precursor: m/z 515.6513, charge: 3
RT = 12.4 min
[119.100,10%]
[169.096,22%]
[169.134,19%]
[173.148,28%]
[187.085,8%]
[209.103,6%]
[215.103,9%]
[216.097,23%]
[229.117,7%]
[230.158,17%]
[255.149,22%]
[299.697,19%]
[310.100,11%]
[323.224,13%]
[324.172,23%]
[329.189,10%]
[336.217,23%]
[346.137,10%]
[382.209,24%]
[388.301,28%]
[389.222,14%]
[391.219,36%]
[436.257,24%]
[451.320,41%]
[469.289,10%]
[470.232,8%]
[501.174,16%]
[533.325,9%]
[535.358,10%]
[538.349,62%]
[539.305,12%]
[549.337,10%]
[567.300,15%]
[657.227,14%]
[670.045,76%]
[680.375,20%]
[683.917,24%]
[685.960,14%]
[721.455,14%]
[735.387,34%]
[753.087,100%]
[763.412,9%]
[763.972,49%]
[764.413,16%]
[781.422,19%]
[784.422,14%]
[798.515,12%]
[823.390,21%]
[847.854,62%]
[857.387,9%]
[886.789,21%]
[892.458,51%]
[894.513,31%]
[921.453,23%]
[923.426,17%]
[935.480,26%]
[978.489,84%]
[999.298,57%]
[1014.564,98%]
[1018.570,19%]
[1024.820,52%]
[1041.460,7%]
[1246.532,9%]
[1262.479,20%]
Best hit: [TMTpro]-MMLTLISK[TMTpro]
Probability: 0.90
Modifications: a TMTpro tag on the N-terminus and a TMTpro tag on K8
Molecular formula: C57[13C]14H127N11[15N]4O17S2
Share of listed intensity explained: 14%
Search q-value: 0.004
Taxon: Homo sapiens
Measured neutral mass: 1543.932 Da
Order not shown by the fragments: none
Peak assignments:
b1	436.257
y1	451.320
y2	538.349
a2	539.305
b2	567.300
b3	680.375
b4-H2O	763.412
b4	781.422
b5	894.513

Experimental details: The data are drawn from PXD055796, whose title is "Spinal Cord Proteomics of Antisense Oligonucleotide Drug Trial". The sample comes from Homo sapiens. Recorded for this sample: run type: fraction series; material: spinal cord tissue; extract: high-pH reversed-phase peptide fraction; fraction: 57. The digest was prepared with trypsin. For these measurements the instrument was Orbitrap Astral and fragmentation was done by HCD.